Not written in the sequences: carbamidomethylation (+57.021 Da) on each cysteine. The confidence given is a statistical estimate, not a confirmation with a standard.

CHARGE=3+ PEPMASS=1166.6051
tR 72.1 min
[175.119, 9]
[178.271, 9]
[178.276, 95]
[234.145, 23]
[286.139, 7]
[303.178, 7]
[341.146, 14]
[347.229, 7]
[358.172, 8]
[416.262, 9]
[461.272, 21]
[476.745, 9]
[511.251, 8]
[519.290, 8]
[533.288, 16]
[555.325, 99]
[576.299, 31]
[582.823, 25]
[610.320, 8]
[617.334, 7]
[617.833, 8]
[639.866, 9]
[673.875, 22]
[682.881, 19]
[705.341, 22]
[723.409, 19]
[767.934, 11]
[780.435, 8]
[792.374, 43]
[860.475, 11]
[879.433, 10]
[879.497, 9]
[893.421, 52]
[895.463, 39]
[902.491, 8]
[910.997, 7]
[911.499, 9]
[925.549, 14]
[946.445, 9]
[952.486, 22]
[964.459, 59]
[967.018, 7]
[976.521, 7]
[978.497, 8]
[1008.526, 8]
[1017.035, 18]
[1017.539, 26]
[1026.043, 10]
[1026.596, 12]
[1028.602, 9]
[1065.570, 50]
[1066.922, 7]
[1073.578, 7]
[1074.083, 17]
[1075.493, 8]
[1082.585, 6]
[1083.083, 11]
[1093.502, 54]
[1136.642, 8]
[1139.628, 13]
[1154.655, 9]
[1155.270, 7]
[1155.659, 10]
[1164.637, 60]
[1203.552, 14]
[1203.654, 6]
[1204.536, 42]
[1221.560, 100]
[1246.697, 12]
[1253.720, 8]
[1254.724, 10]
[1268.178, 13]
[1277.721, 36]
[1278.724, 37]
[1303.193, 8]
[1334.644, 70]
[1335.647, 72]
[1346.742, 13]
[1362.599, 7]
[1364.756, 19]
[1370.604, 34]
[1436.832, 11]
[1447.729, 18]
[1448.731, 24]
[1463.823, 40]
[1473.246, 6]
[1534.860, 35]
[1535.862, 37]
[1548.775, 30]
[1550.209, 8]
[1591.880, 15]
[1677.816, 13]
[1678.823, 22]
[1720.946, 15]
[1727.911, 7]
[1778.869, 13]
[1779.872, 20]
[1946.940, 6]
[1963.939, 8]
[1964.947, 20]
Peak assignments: 234.145 = y(2) | 347.229 = y(3) | 461.272 = y(4) | 576.299 = y(5) | 705.341 = y(6) | 792.374 = y(7) | 893.421 = y(8) | 964.459 = y(9) | 1093.502 = y(10) | 1221.560 = y(11) | 1334.644 = y(12) | 1447.729 = y(13) | 1548.775 = y(14) | 1677.816 = y(15) | 1778.869 = y(16) | 1963.939 = y(18) | 555.325 = b(5) | 780.435 = b(7) | 895.463 = b(8) | 952.486 = b(9) | 476.745 = b(9)^2 | 1065.570 = b(10) | 533.288 = b(10)^2 | 1164.637 = b(11) | 582.823 = b(11)^2 | 1277.721 = b(12) | 1364.756 = b(13) | 682.881 = b(13)^2 | 1463.823 = b(14) | 1534.860 = b(15) | 767.934 = b(15)^2 | 1591.880 = b(16) | 860.475 = b(17)^2 | 910.997 = b(18)^2 | 1026.043 = b(20)^2 | 1082.585 = b(21)^2 | 1303.193 = b(25)^2 | 946.445 = y(9)-H2O | 1075.493 = y(10)-H2O | 1203.552 = y(11)-H2O | 1204.536 = y(11)-NH3 | 1346.742 = b(13)-H2O | 673.875 = b(13)-H2O^2 | 723.409 = b(14)-H2O^2 | 902.491 = b(18)-NH3^2 | 1017.035 = b(20)-H2O^2 | 1073.578 = b(21)-H2O^2 | 1136.642 = a(11) | 286.139 = int(GID) | 341.146 = int(DPQ) | 358.172 = int(AGQT) | 511.251 = int(PQDGL) | 610.320 = int(PQDGLV) | 911.499 = b(18)^2+i | 1017.539 = b(20)-H2O^2+i | 1083.083 = b(21)^2+i | 1278.724 = b(12)+i | 1335.647 = y(12)+i | 1448.731 = y(13)+i | 1535.862 = b(15)+i | 1678.823 = y(15)+i | 1779.872 = y(16)+i
First choice: IRGIDPQDGLVLSVAGQTETLIQEATSEDNLSK, confident, 99%
Molecular formula: C148H249N41O56; Share of listed intensity explained: 77%; Cleavages seen: 26 of 32; Source protein: Serine/threonine-protein kinase MEC1 (MEC1, P38111); Position in protein: 2327-2359; Organism: Saccharomyces cerevisiae; Observed mass: 3496.793 Da; Residues the ladder does not order: I1-D5, P6-Q7, S32-K33

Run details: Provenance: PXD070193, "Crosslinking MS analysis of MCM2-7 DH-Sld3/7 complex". Sample origin: Saccharomyces cerevisiae. Crosslinking mass spectrometry was used to check the 3D organisation of the phosphorylated MCM2-7 double hexamer bound to Sld3-Sld7, especially the flexible Sld3/7 regions, in support of cryo-EM models. A single BS3-crosslinked preparation was digested and fractionated by size exclusion chromatography, and each fraction was analysed by LC-MS/MS, with some fractions injected twice. Sample details: run type: fraction series; material: purified MCM2-7 double hexamer-Sld3/Sld7 protein complex; treatment: BS3 crosslinking; dose: 5 mM BS3; extract: tryptic peptides, size exclusion enriched crosslinked peptides; fraction: SEC fraction 6. Cleavage enzyme: trypsin. The measurements were made on Orbitrap Fusion Lumos.